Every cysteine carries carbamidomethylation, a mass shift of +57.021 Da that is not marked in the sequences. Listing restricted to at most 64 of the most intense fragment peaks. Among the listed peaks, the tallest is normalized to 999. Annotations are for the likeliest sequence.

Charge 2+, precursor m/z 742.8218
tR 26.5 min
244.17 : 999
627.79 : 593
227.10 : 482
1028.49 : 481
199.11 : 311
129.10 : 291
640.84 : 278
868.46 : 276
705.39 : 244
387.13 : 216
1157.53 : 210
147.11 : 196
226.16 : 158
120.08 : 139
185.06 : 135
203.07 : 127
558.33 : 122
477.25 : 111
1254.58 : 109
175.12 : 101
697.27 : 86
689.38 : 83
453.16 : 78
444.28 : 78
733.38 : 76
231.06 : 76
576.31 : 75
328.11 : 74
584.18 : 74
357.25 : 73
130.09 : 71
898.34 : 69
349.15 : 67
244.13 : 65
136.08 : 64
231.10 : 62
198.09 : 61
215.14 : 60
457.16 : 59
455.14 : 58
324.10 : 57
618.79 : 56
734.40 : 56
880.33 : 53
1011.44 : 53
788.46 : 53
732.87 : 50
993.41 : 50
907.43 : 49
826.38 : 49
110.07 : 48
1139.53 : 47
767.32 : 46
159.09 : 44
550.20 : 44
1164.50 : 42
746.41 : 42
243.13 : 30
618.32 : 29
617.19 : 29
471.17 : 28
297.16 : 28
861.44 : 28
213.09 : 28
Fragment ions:
mz,ion
147.11,y1
244.17,y2
357.25,y3
444.28,y4
558.33,y5
705.39,y6
868.46,y7
1028.49,y8
1157.53,y9
1254.58,y10
627.79,y10^2
231.06,b2
328.11,b3
457.16,b4
617.19,b5
129.10,y1-18
130.09,y1-17
226.16,y2-18
1139.53,y9-18
618.79,y10-18^2
203.07,a2
199.11,internal PE-28
213.09,internal DP
227.10,internal PE
324.10,internal CY
349.15,internal FNS
387.13,internal PEC
471.17,internal CYF
550.20,internal PECY
697.27,internal PECYF
120.08,F immonium
136.08,Y immonium
ID: DDPECYFNSLPK - 99%
Mods: only the fixed ones | Formula: C65H93N15O23S | Bond coverage: 10 of 11 | From protein: Kynurenine--oxoglutarate transaminase 3 (KYAT3, Q6YP21) | Position in protein: 333-344 | Taxon: Homo sapiens | Neutral mass: 1483.629 Da | Stretches of unproven order: none

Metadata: Organism(s): Homo sapiens. Experimental condition: run type: fraction series; strain: Hep3B; material: cells; health: hepatocellular carcinoma; method: Q Exactive, data-dependent LC-MS/MS; fraction: fraction 24. Fragmentation = HCD.